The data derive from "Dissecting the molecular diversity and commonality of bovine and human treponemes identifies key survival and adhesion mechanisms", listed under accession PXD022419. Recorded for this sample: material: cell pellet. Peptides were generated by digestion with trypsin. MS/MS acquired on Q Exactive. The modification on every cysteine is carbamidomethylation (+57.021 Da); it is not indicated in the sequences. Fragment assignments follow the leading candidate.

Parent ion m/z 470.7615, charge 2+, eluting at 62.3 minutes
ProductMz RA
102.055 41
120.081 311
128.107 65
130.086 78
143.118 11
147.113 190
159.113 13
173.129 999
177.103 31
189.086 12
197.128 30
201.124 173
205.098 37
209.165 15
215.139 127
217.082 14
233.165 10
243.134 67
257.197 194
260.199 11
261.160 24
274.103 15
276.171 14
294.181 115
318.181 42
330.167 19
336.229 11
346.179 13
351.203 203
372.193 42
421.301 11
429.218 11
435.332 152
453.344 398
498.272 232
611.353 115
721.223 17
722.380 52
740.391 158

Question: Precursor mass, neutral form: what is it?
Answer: Mass (neutral) 939.508 Da, computed as (m/z − 1.00728) × 2.

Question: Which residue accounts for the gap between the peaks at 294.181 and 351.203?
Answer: Taking the difference yields 57.022, in agreement with glycine (G), residue mass 57.021.

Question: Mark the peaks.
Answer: y1 147.11; y2 294.18; y3 351.20; y4 498.27; y5 611.35; y6 740.39; b2 201.12; b3 330.17; y1-NH3 130.09; y2-H2O 276.17; a2 173.13; internal FG-CO 177.10; internal FG 205.10; internal LE-CO 215.14; internal IF-CO 233.17; internal LE 243.13; internal IF 261.16; internal IFG 318.18; imm E 102.06; imm F 120.08

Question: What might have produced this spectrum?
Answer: SLEIFGFK (almost certain)

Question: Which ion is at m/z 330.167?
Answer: For m/z 330.167, the assignment is b3: the first 3 residues (SLE), charge 1+.

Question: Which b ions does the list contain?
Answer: b2 and b3.